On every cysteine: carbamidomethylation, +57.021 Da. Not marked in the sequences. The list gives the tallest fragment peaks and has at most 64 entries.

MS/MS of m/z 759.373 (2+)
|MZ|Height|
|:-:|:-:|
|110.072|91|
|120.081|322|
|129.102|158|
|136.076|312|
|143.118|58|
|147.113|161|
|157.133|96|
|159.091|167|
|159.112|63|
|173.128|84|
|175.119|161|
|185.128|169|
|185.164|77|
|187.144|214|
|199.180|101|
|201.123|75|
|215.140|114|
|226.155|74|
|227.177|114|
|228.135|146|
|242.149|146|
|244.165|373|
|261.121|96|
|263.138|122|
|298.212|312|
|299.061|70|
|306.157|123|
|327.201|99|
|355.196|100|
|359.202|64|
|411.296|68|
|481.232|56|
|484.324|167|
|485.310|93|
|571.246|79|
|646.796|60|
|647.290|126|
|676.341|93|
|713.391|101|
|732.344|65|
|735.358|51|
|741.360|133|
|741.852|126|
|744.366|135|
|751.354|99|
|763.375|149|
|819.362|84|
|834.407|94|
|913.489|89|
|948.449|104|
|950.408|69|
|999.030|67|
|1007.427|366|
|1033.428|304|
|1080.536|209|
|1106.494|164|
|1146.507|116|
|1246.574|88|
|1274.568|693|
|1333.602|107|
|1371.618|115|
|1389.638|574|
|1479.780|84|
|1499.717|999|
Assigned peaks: 147.113 (y1), 244.165 (y2), 485.310 (y4), 1333.602 (y12), 185.128 (b2), 242.149 (b3), 1033.428 (b10), 1146.507 (b11), 1274.568 (b12), 1371.618 (b13), 129.102 (y1-H2O), 226.155 (y2-H2O), 355.196 (y3-NH3), 157.133 (a2), 1246.574 (a12), 120.081 (immonium F)
Possible sequences:
1. LAGISSGFFDLQPK with a potassium ion in place of a proton (+37.956 Da) (unlocalised) - possible, 40%

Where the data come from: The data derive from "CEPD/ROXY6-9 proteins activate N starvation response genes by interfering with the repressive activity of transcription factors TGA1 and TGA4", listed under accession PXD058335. Source species: Arabidopsis thaliana. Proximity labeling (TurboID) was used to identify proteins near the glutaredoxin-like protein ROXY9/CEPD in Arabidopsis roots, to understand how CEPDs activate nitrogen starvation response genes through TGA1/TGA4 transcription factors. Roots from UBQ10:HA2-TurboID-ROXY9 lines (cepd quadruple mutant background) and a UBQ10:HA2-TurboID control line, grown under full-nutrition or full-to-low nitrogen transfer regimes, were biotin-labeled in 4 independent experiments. Experimental condition: strain: Col-0; material: root; treatment: biotin 150 µM, 1 h; extract: streptavidin pull-down of biotinylated proteins. The protease used was trypsin. The measurements were made on Q Exactive HF. The software merged each recognised isotope cluster into one peak at charge 1.